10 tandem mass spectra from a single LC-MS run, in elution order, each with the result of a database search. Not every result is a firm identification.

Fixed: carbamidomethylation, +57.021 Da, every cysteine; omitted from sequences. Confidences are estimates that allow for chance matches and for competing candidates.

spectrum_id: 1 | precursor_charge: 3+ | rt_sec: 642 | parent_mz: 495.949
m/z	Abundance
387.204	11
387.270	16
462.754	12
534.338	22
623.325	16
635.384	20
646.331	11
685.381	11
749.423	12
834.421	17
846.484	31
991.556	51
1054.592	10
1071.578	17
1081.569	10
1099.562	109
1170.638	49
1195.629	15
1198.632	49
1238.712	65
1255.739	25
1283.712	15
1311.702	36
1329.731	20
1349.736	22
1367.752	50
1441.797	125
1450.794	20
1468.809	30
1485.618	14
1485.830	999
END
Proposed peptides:
1) TERPRPNTFVIR	secure
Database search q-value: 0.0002; Residues the ladder does not order: T1-E2, P4-R5
Marked peaks: 387.204 = b3; 387.270 = y3; 534.338 = y4; 623.325 = b5-NH3; 635.384 = y5; 749.423 = y6; 834.421 = b7-NH3; 846.484 = y7; 1081.569 = b9-H2O; 1099.562 = b9; 1170.638 = a10; 1198.632 = b10; 1238.712 = y10-NH3; 1255.739 = y10; 1283.712 = a11; 1311.702 = b11; 1367.752 = y11-NH3; 1485.830 = precursor

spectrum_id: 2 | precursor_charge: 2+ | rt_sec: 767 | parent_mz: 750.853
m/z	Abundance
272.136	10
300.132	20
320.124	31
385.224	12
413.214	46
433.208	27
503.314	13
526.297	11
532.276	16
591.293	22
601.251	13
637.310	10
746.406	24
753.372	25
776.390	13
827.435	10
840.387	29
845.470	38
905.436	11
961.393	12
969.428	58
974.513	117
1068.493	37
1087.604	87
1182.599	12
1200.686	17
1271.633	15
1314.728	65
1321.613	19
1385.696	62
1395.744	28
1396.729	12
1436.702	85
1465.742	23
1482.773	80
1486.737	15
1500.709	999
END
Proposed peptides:
1) DGFLVEM[Oxidation]SESSRK	probable
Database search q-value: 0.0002; Residues the ladder does not order: D1-F3, M7-K13
Marked peaks: 320.124 = b3; 433.208 = b4; 532.276 = b5; 591.293 = y10++; 776.390 = y7-CH4SO; 840.387 = y7; 905.436 = y8-CH4SO; 969.428 = y8; 1068.493 = y9
Further peaks fit a co-eluting peptide: NANLIEVNEEVKK (2+, m/z 750.41): 300.132 = b3; 413.214 = b4; 526.297 = b5; 746.406 = y6; 845.470 = y7; 974.513 = y8; 1087.604 = y9; 1200.686 = y10; 1314.728 = y11

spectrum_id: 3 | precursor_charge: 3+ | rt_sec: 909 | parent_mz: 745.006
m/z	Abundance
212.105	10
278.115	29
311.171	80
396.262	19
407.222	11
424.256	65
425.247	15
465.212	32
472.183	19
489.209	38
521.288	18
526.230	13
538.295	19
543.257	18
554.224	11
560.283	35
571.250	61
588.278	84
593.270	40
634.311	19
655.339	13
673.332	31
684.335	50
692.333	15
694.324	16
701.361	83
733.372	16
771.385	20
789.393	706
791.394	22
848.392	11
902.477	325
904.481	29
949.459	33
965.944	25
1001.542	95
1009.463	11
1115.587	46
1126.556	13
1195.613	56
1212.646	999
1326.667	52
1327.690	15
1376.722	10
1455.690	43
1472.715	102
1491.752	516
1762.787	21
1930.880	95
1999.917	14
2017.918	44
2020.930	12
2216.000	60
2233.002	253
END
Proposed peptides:
1) TNSPAWHDEFVTDVCNGRK	probable
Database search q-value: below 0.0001; Residues the ladder does not order: T1-N2, P4-A5, W6-V11, C15-K19
Marked peaks: 634.311 = y5; 733.372 = y6; 848.392 = y7; 949.459 = y8; 965.944 = y16++; 1009.463 = y17++; 1762.787 = y14; 1930.880 = y16; 1999.917 = y17-H2O; 2017.918 = y17; 2233.002 = precursor
Further peaks fit a co-eluting peptide: YNPNVLPVQCTGK (2+, m/z 745.38): 278.115 = b2; 465.212 = y4; 489.209 = b4; 588.278 = b5; 593.270 = y5; 692.333 = y6; 701.361 = b6; 789.393 = y7; 902.477 = y8; 1001.542 = y9; 1115.587 = y10

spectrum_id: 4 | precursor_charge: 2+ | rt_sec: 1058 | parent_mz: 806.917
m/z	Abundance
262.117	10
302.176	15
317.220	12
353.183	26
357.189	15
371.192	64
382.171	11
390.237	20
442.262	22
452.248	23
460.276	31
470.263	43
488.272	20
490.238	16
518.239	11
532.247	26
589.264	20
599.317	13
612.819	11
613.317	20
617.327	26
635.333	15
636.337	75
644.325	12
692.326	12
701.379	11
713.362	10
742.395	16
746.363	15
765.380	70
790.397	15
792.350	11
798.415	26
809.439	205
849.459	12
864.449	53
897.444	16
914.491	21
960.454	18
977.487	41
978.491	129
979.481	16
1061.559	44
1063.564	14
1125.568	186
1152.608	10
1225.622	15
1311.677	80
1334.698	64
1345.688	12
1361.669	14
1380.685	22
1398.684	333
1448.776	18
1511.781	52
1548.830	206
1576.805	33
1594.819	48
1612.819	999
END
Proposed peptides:
1) TLSSVFNVEM[Oxidation]VKDK	secure
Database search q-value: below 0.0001; Residues the ladder does not order: M10-V11, K12-K14
Marked peaks: 302.176 = b3; 371.192 = b4-H2O; 390.237 = y3; 460.276 = a5; 470.263 = b5-H2O; 488.272 = b5; 612.819 = y10++; 617.327 = b6-H2O; 635.333 = b6; 636.337 = y5; 701.379 = y6-CH4SO; 765.380 = y6; 798.415 = precursor-NH3++; 864.449 = y7; 914.491 = y8-CH4SO; 960.454 = b9-NH3; 977.487 = b9; 978.491 = y8; 1061.559 = y9-CH4SO; 1125.568 = y9; 1311.677 = y11; 1334.698 = y12-CH4SO; 1380.685 = y12-H2O; 1398.684 = y12; 1511.781 = y13; 1612.819 = precursor

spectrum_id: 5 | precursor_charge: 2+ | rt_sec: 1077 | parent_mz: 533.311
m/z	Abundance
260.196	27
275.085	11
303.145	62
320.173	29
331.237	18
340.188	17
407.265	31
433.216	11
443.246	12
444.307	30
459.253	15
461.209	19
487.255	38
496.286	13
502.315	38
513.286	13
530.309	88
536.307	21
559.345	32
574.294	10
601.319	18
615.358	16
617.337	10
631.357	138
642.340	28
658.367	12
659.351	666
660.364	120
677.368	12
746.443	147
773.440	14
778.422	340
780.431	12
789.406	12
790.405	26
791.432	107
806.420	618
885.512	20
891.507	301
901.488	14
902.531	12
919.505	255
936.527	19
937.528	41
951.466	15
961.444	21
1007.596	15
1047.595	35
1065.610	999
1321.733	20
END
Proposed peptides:
1) YRPLEFLK	secure
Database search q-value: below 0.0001; Residues the ladder does not order: Y1-R2, P3-L4
Marked peaks: 260.196 = y2; 303.145 = b2-NH3; 320.173 = b2; 340.188 = int. PLE; 407.265 = y3; 487.255 = int. PLEF; 496.286 = int. RPLE; 502.315 = a4; 513.286 = b4-NH3; 530.309 = b4; 536.307 = y4; 631.357 = a5; 659.351 = b5; 746.443 = y6; 778.422 = a6; 806.420 = b6; 885.512 = y7-NH3; 891.507 = a7; 901.488 = b7-H2O; 919.505 = b7; 1065.610 = precursor

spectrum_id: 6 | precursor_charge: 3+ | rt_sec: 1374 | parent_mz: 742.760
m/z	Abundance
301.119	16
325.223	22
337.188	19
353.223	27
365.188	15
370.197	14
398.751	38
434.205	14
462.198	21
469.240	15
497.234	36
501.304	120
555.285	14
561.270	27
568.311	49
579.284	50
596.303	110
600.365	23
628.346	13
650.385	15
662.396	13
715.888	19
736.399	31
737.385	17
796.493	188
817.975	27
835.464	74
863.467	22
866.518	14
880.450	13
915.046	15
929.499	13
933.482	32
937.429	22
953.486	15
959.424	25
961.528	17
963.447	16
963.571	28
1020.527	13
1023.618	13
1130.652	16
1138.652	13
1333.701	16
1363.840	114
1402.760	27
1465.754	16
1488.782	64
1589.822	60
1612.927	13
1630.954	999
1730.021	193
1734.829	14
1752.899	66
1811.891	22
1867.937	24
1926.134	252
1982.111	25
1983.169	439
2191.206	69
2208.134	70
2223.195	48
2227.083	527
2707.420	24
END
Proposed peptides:
1) DQGPVVPGLPKDQVPVVPGSLK	secure
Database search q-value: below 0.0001; Residues the ladder does not order: D1-Q2, P7-L9, P10-K11, Q13-V14, P15-V16, P18-K22
Marked peaks: 301.119 = b3; 398.751 = y8++; 469.240 = a5; 497.234 = b5; 501.304 = y5; 568.311 = a6; 579.284 = b6-NH3; 596.303 = b6; 600.365 = y6; 715.888 = b14++; 796.493 = y8; 835.464 = a9; 863.467 = b9; 915.046 = y18++; 963.571 = y19++; 1023.618 = y10; 1138.652 = y11; 1612.927 = y16-H2O; 1630.954 = y16; 1730.021 = y17; 1926.134 = y19; 1983.169 = y20

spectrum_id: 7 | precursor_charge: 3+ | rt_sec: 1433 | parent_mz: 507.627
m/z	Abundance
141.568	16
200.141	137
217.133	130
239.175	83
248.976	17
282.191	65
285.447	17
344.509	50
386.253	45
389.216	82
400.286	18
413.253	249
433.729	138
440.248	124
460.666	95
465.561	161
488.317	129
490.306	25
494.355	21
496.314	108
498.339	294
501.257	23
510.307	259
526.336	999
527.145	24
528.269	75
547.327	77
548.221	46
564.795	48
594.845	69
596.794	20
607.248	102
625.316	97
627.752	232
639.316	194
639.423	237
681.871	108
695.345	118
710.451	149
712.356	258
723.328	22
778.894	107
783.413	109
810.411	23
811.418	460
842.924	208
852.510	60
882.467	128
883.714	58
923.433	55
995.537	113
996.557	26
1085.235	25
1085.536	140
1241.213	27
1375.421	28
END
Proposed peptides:
1) KGNIILAVSDYISK	probable
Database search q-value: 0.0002; Residues the ladder does not order: K1-I4, D10-K14
Marked peaks: 413.253 = b4; 498.339 = a5; 526.336 = b5; 625.316 = y5; 639.423 = b6; 710.451 = b7; 712.356 = y6; 811.418 = y7; 882.467 = y8; 995.537 = y9

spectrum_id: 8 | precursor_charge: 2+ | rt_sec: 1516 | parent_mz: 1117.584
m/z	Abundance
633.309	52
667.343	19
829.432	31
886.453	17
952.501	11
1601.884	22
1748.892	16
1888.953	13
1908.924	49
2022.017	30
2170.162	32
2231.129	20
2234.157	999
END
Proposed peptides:
1) VLICM[Oxidation]PVGGPELTLASYAAQK	probable
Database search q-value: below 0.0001; Residues the ladder does not order: V1-L2, P6-V7, G9-L12, T13-A15, S16-A18, A19-K21
Marked peaks: 633.309 = b5; 667.343 = y6; 829.432 = b7; 886.453 = b8; 952.501 = y9; 1748.892 = y17; 1888.953 = b18; 1908.924 = y18; 2022.017 = y19; 2234.157 = precursor

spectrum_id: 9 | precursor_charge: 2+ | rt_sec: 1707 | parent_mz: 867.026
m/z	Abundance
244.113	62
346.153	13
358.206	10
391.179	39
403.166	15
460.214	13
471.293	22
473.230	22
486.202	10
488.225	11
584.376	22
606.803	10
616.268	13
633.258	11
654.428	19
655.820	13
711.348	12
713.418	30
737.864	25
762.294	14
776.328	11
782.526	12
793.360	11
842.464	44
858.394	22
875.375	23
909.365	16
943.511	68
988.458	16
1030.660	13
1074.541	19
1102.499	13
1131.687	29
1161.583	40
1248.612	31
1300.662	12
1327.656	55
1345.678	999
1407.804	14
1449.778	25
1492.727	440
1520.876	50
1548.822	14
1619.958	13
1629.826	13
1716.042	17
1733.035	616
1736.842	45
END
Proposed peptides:
1) LVLEFTFTKPVLAVR	probable
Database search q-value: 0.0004; Residues the ladder does not order: E4-F5, F7-T8, P10-R15
Marked peaks: 654.428 = y6; 782.526 = y7; 1030.660 = y9; 1131.687 = y10; 1407.804 = y12; 1520.876 = y13; 1619.958 = y14; 1733.035 = precursor

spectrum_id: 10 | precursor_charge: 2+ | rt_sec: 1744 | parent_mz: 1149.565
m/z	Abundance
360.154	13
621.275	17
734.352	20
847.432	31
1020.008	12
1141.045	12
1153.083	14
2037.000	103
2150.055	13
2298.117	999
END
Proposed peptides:
1) FNPFDLISDSEAVQEETTKK	uncertain
Marked peaks: 621.275 = b5; 734.352 = b6; 847.432 = b7; 1141.045 = precursor-NH3++; 2037.000 = y18; 2298.117 = precursor

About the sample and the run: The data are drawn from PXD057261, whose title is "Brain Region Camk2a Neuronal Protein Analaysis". This sample is of Mus musculus origin. The sample: extract: BONCAT-labelled protein enrichment (DBCO beads). Protease used: trypsin. Instrument of acquisition: timsTOF Pro.